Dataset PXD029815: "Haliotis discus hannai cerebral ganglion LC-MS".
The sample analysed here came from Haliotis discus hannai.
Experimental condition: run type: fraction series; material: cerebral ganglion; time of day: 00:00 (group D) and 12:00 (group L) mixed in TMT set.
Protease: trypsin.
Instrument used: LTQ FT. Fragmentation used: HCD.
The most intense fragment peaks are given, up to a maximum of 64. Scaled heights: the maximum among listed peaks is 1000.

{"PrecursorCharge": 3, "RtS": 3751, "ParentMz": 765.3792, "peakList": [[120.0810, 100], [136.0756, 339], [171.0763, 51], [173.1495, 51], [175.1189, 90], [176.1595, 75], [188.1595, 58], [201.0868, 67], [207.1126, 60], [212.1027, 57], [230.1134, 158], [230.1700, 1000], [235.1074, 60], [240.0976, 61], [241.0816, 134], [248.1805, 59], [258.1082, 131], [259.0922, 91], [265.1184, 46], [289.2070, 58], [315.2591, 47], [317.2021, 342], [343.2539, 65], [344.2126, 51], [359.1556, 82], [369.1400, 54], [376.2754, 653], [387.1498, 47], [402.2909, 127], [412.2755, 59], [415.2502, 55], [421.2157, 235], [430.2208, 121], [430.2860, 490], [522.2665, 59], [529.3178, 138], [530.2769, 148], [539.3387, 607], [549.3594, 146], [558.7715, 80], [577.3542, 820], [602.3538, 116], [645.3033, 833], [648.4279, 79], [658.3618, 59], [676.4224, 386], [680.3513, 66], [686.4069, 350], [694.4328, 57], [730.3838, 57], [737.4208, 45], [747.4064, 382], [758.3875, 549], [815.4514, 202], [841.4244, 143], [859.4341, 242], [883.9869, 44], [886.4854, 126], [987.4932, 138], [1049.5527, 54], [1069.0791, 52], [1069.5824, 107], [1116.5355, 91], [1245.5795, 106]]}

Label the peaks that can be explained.
376.28,y1 +K[TMT6plex]
539.34,y2 +Y
686.41,y3 +F
815.45,y4 +E
886.49,y5 +A
1049.55,y6 +Y
344.21,b1 +[TMT6plex]-N
415.25,b2 +A
530.28,b3 +D
645.30,b4 +D
758.39,b5 +I
859.43,b6 +T
987.49,b7 +Q
1116.54,b8 +E
1245.58,b9 +E
841.42,b6-18
201.09,AE internal
207.11,YA-28 internal
212.10,TQ-18 internal
230.11,TQ internal
235.11,YA internal
240.10,QE-18 internal
241.08,EE-18 internal
258.11,QE internal
259.09,EE internal
359.16,TQE internal
369.14,QEE-18 internal
387.15,QEE internal
120.08,immonium F
136.08,immonium Y
230.17,tag ion

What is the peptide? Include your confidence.
- [TMT6plex]-NADDITQEEYAEFYK[TMT6plex], 99%

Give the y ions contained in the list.
y1, y2, y3, y4, y5 and y6.

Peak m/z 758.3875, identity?
The ion observed at m/z 758.3875 is b5. It represents the first 5 residues (NADDI), charge 1+.